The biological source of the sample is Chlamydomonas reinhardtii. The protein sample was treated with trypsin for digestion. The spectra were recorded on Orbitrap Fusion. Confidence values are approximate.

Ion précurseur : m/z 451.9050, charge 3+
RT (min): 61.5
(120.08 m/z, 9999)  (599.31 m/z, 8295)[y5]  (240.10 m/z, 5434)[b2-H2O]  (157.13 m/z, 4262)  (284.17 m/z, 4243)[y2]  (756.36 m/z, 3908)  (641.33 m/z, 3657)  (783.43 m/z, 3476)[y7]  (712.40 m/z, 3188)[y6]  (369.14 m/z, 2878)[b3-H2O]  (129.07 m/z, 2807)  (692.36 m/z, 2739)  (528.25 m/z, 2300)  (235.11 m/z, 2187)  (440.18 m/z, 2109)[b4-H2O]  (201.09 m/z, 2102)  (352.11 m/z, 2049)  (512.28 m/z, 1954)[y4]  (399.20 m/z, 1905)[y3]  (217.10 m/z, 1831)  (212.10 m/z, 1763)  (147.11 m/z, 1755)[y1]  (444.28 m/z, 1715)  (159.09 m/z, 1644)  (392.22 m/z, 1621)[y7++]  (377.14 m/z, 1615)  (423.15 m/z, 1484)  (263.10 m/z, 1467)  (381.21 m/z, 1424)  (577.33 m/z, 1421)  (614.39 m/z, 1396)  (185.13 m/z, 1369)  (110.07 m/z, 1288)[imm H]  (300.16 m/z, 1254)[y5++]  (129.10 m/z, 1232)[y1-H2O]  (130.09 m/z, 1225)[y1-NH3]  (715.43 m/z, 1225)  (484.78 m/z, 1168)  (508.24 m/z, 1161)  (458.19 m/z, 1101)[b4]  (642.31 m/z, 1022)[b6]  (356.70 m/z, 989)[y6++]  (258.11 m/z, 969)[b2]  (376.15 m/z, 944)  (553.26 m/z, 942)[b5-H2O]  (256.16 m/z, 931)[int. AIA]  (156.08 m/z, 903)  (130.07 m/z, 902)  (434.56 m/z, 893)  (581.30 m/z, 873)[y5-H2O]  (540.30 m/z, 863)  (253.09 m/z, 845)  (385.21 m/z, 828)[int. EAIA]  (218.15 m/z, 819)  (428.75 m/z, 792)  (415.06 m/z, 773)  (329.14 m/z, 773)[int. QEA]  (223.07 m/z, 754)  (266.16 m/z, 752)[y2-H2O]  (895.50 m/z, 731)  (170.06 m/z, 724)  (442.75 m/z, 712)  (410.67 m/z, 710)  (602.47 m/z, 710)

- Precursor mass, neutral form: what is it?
  Neutral mass = 3 × (m/z − 1.00728) = 1352.693 Da.

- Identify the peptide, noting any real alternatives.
  EQEAIALSLDHK (confidence 0.99)

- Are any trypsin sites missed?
  Zero.

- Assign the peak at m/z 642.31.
  m/z 642.31 is assigned as b6, that is, the first 6 residues (EQEAIA), charge 1+.

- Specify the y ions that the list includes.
  y1, y2, y3, y4, y5, y6 and y7.